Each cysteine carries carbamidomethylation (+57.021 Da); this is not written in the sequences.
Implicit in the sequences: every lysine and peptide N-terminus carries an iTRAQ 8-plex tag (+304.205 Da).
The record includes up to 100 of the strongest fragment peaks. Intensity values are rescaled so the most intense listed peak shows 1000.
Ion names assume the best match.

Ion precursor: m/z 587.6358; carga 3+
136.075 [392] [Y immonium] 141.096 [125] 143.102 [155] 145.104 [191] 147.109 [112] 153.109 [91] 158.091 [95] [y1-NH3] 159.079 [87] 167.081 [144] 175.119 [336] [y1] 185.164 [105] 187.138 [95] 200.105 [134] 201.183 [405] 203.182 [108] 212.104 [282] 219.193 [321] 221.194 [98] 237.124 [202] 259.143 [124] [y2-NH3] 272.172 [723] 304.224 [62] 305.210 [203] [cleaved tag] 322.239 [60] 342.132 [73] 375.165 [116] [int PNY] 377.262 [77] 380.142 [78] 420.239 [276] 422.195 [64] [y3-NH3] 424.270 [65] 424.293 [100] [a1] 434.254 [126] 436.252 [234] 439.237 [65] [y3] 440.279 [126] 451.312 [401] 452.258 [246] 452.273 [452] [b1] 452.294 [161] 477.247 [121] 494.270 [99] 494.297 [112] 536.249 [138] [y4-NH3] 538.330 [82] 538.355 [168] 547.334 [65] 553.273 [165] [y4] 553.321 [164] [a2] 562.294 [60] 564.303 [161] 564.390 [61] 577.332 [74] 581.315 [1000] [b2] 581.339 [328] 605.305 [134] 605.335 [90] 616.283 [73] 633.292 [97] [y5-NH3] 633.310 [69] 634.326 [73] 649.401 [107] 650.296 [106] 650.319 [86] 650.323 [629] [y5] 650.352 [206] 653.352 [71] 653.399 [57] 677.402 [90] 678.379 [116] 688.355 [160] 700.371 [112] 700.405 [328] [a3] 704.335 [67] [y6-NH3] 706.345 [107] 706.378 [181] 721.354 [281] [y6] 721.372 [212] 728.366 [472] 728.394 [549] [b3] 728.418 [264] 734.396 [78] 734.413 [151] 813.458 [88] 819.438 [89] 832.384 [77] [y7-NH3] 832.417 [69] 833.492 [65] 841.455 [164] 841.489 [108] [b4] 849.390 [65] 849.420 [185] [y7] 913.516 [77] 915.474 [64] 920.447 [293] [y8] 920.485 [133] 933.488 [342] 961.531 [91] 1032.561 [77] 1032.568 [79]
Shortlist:
  FEFIAQAPNYTR (99%)
Formula: C75[13C]7H121N20[15N]O22
Calculated mass: 1759.9200 Da
Precursor mass error: -19.5 ppm
Share of listed intensity explained: 35%
Backbone bonds with an ion: 10 of 11
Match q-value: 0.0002
Organism: Arachis hypogaea
Precursor neutral mass: 1759.886 Da
Order not shown by the fragments: Y10-T11

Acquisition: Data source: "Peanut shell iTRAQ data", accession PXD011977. Origin (species): Arachis hypogaea. Sample details: run type: fraction series; material: shell; extract: high-pH reversed-phase peptide fraction; itraq channels: mixed treatment conditions. The proteins underwent trypsin digestion. MS used: TripleTOF 5600.